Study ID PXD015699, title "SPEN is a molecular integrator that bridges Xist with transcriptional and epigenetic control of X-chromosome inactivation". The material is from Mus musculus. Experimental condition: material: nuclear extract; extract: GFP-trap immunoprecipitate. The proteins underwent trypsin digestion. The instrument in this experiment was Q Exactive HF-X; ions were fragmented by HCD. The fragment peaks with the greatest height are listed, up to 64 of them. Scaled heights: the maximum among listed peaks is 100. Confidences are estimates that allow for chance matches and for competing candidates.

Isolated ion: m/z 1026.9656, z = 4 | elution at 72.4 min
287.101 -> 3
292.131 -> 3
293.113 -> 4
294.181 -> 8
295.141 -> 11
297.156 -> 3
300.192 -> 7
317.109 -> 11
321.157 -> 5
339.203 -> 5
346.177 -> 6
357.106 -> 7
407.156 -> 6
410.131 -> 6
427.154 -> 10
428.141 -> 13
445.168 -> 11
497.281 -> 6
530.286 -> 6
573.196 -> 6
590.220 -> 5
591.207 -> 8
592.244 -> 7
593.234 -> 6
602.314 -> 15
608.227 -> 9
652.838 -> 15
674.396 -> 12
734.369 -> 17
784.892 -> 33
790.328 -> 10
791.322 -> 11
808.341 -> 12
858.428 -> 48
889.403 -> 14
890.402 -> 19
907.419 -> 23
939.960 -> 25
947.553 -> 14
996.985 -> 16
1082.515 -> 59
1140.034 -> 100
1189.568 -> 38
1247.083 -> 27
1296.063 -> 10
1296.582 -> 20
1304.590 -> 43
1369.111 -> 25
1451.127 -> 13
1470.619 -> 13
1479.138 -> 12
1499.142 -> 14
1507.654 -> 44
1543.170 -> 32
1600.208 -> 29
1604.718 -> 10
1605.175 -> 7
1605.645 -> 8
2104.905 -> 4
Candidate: SNDGAYSLVLAGGYEDDVDNGNYFTYTGSGGRDLSGNKR
How sure: very strong, 99%
Close rivals: n/a
Mods: none
Calculated mass: 4103.8369 Da
Precursor mass error: -0.9 ppm
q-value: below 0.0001
Taxon: Mus musculus
Neutral mass: 4103.833 Da
Stretches of unproven order: S1-D3, G4-A5, S7-L8, G13-Y14, N20-G21, G28-S29, G30-D33, L34-R39
Annotation:
674.396 → y6
530.286 → y10^2
602.314 → y12^2 +GS
652.838 → y13^2 +T
734.369 → y14^2 +Y
784.892 → y15^2 +T
858.428 → y16^2 +F
939.960 → y17^2 +Y
996.985 → y18^2 +N
1082.515 → y20^2 +NG
1140.034 → y21^2 +D
1189.568 → y22^2 +V
1247.083 → y23^2 +D
1304.590 → y24^2 +D
1369.111 → y25^2 +E
1479.138 → y27^2 +GY
1507.654 → y28^2 +G
1543.170 → y29^2 +A
317.109 → b3 +SND
445.168 → b5 +GA
608.227 → b6 +Y
808.341 → b8 +SL
907.419 → b9 +V
1296.063 → y24-NH3^2
1499.142 → y28-NH3^2
357.106 → b4-NH3
427.154 → b5-H2O
428.141 → b5-NH3
590.220 → b6-H2O
591.207 → b6-NH3
790.328 → b8-H2O
791.322 → b8-NH3
889.403 → b9-H2O
287.101 → internal-NDG
292.131 → internal-GAY
293.113 → internal-YE
300.192 → internal-SLV
407.156 → internal-DGAY